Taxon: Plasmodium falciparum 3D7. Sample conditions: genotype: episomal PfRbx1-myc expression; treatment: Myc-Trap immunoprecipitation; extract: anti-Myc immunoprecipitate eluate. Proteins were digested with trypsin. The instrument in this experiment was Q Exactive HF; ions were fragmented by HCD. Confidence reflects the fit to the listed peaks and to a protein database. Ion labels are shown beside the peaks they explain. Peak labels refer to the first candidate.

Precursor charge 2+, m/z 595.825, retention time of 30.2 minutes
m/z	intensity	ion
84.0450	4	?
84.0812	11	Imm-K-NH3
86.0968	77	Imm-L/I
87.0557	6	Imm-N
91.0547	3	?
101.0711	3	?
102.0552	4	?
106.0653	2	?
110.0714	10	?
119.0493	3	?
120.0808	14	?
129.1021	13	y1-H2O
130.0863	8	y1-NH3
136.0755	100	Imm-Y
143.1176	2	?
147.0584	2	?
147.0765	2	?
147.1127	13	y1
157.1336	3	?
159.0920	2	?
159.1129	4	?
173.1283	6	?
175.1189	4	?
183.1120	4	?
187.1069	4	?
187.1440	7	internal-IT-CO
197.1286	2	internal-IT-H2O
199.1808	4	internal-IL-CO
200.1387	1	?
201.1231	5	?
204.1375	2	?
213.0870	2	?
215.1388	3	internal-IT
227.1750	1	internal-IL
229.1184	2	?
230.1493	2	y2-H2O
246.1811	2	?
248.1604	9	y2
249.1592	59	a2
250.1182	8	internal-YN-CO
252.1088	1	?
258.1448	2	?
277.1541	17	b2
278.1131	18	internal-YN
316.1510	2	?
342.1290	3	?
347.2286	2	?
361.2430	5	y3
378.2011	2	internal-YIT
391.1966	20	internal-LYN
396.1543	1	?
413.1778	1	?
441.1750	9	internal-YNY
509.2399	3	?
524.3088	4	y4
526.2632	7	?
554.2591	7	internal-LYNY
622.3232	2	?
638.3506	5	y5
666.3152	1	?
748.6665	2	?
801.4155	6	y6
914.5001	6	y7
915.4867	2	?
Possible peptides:
- YILYNYITK: 99%
PTMs: none
Formula: C59H87N11O15
Bond coverage: 7 of 8
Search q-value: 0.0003
Protein match: ATP-dependent RNA helicase DHR1, putative (PF3D7_1302700, Q8IET8)
Location: 1387-1395
Taxon: Plasmodium falciparum
Order not shown by the fragments: Y1-I2